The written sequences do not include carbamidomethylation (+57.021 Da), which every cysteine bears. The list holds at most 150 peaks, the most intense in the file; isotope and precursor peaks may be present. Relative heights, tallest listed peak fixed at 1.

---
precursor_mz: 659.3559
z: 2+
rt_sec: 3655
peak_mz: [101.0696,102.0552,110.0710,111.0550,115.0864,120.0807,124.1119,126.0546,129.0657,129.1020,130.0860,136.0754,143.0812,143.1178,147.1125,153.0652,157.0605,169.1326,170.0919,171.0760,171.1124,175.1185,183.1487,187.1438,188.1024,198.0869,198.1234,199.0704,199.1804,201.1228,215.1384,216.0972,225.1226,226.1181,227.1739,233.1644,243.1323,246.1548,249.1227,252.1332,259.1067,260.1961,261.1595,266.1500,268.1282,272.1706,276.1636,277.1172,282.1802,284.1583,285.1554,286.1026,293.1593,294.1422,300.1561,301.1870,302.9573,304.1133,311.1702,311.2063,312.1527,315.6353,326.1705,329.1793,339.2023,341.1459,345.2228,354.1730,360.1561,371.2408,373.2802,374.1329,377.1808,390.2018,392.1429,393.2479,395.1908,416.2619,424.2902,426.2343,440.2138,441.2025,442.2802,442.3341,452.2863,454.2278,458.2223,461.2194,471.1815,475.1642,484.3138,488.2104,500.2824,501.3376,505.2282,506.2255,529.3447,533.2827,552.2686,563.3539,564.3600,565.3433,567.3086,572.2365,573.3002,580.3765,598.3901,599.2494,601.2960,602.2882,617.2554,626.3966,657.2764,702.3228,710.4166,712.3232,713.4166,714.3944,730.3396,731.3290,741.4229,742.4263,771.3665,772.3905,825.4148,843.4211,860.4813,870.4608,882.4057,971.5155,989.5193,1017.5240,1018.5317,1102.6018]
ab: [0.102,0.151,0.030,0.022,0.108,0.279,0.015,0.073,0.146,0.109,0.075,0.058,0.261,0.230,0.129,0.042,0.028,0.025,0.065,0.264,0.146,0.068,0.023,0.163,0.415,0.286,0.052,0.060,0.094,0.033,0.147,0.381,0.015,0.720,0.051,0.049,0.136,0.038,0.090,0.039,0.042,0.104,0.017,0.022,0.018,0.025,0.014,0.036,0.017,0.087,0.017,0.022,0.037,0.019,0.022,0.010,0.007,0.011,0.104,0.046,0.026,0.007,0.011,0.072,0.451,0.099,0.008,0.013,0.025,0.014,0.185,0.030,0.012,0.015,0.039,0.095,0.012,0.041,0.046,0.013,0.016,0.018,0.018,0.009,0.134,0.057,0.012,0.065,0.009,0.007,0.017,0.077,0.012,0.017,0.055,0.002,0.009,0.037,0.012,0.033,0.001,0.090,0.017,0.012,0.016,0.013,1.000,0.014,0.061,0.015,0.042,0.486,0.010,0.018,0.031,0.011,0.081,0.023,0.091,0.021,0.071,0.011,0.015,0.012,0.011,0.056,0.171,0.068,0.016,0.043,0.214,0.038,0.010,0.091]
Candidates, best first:
1. NTLEFDPQILK	99%
Modifications: none; Elemental formula: C60H96N14O19; Calculated monoisotopic mass: 1316.6976 Da; Error: -0.3 ppm; Explained intensity: 48%; Bonds covered: 9 of 10; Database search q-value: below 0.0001
Peak assignments: y1 147.1125; y2 260.1961; y3 373.2802; y4 501.3376; y5 598.3901; y6 713.4166; y7 860.4813; y8 989.5193; y9 1102.6018; b2 216.0972; b3 329.1793; b4 458.2223; y1-18 129.1020; y1-17 130.0860; y4-17 484.3138; y8-18 971.5155; b2-18 198.0869; b2-17 199.0704; b3-18 311.1702; b3-17 312.1527; b4-18 440.2138; a2 188.1024; a3 301.1870; internal PQI 339.2023; internal DPQ 341.1459; internal FDP 360.1561; internal EFD-18 374.1329; internal LEF 390.2018; internal EFD 392.1429; internal PQIL 452.2863; internal DPQI 454.2278; internal FDPQ 488.2104; internal LEFD 505.2282; immonium Q 101.0696; immonium E 102.0552; immonium F 120.0807
Likely also present: GLEFEDPIAVAR [z=2] - b2 171.1124; y1 175.1185; y2 246.1548; b3 300.1561; y3 345.2228; y4 416.2619; y5 529.3447; y6 626.3966; y7 741.4229; y8 870.4608

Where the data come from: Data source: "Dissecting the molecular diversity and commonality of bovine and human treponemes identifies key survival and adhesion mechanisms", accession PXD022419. Sample conditions: material: cell pellet. Protease used: trypsin. Mass spectrometer: Q Exactive.